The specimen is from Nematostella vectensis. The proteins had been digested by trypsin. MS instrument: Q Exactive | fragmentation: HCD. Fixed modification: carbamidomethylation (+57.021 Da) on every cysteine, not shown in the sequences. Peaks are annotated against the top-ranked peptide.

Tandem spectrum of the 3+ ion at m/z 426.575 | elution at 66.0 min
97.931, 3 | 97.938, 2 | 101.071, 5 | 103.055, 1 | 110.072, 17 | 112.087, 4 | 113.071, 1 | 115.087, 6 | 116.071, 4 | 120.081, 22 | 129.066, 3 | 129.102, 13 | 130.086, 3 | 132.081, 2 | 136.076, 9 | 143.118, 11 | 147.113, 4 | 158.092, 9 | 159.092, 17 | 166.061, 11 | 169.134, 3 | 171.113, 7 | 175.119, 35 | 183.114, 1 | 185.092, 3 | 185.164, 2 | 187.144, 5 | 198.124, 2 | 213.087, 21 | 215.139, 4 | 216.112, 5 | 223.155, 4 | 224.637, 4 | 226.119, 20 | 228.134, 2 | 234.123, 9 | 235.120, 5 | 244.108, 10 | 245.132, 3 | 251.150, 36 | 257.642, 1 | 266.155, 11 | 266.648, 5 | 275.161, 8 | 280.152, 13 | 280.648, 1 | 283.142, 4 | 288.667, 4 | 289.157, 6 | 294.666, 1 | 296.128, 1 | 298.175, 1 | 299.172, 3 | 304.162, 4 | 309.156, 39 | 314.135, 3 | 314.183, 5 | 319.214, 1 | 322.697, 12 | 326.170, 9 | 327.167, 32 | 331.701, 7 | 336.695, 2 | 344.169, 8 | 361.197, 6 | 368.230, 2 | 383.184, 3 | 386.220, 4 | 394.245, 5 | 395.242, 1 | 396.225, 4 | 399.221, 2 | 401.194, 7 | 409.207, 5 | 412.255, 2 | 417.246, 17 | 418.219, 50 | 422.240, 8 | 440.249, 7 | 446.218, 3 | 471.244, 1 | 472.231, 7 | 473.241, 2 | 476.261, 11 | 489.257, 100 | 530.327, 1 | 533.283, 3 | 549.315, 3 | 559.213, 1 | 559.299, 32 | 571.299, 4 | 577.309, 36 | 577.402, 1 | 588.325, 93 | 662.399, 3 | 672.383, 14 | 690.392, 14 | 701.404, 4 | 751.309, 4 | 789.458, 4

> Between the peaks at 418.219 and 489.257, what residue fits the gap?
Observed difference: 71.038. Matching residue: alanine (A). Residue mass: 71.037.

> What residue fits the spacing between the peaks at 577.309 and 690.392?
Measured gap 113.083 versus residue mass 113.084: a match to leucine or isoleucine (L/I).

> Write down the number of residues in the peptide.
It has 11 residues.

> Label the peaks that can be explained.
101.071 imm Q; 110.072 imm H; 112.087 imm R-NH3; 129.066 internal-AG; 143.118 internal-VA-CO; 158.092 y1-NH3; 159.092 imm W; 171.113 internal-VA; 175.119 y1; 187.144 internal-TI-CO; 198.124 internal-PQ-CO; 215.139 internal-TI; 216.112 internal-GW-CO; 223.155 a2; 226.119 internal-PQ; 228.134 internal-VAG; 235.120 internal-HP; 244.108 internal-GW; 245.132 y4^2; 251.150 b2; 280.152 b5-H2O^2; 280.648 b5-NH3^2; 289.157 b5^2; 294.666 y5^2; 309.156 internal-PQT-H2O; 327.167 internal-PQT; 336.695 b6-H2O^2; 344.169 y2-NH3; 361.197 y2; 401.194 y3-NH3; 418.219 y3; 422.240 b8-NH3^2; 440.249 internal-PQTI; 471.244 y4-H2O; 472.231 y4-NH3; 476.261 b4; 489.257 y4; 549.315 a5; 559.299 b5-H2O; 571.299 y5-NH3; 577.309 b5; 588.325 y5; 662.399 a6; 672.383 b6-H2O; 690.392 b6; 701.404 y6; 789.458 b7

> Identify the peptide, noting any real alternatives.
IHPQTIVAGWR
Assignment confidence: very strong

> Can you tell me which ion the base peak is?
Peak m/z 489.257 -> y4: the last 4 residues (AGWR), charge 1+.

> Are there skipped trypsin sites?
Count: 0.

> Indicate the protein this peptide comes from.
T-complex protein 1 subunit beta (NEMVEDRAFT_v1g191440, A7SMT1), residues 119 to 129; the same sequence is also encoded elsewhere (other genes: 2).